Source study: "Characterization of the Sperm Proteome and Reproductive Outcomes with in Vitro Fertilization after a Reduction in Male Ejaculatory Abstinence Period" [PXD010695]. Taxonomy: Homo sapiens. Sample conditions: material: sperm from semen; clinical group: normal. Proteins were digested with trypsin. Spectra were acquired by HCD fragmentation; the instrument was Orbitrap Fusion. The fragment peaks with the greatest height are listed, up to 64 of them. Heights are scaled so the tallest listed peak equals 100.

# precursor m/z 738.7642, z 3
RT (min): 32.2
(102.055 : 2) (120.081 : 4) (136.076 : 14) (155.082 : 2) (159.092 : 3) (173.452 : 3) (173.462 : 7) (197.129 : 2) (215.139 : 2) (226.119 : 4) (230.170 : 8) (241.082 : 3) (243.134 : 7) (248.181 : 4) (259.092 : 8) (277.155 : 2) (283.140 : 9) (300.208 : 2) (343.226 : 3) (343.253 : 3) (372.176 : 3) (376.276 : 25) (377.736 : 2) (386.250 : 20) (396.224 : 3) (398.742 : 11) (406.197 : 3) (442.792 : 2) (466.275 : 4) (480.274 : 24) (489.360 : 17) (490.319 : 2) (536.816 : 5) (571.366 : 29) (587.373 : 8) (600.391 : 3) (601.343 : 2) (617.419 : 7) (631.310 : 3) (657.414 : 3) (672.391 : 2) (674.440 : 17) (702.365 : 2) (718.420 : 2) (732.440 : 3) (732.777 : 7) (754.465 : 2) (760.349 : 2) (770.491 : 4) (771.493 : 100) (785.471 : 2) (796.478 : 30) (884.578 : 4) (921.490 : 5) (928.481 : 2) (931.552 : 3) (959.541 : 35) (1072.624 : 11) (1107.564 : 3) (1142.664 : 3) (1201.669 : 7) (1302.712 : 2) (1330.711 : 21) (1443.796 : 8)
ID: [TMT6plex]-LK[Succinyl]PQYLEELPGQLK[TMT6plex]
Confidence: 90%
Other possibilities: nothing close
Explained intensity: 86%
Backbone bonds with an ion: 12 of 13
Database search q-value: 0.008
Taxon: Homo sapiens
Neutral mass: 2213.271 Da
Order not fixed by the main ion series: P3-Q4
Fragment matches:
mz,ion
102.055,immonium E
136.076,immonium Y
155.082,int(PG)
215.139,int(LE-CO)
226.119,int(PQ)
230.170,intact tag
241.082,int(EE-H2O)
243.134,int(LE)
259.092,int(EE)
277.155,int(YL)
283.140,int(PGQ)
343.253,b1
372.176,int(LEE)
376.276,y1
377.736,y5-NH3++
386.250,y5++
396.224,int(LPGQ)
398.742,b4++
406.197,int(YLE)
442.792,y6++
480.274,b5++
489.360,y2
536.816,b6++
571.366,b2
600.391,y3-NH3
601.343,b7++
617.419,y3
631.310,int(PQYLE)
657.414,y4-NH3
674.440,y4
754.465,y5-NH3
760.349,int(PQYLEE)
771.493,y5
796.478,b4
884.578,y6
931.552,a5
959.541,b5
1072.624,b6
1142.664,y8
1201.669,b7
1302.712,a8
1330.711,b8
1443.796,b9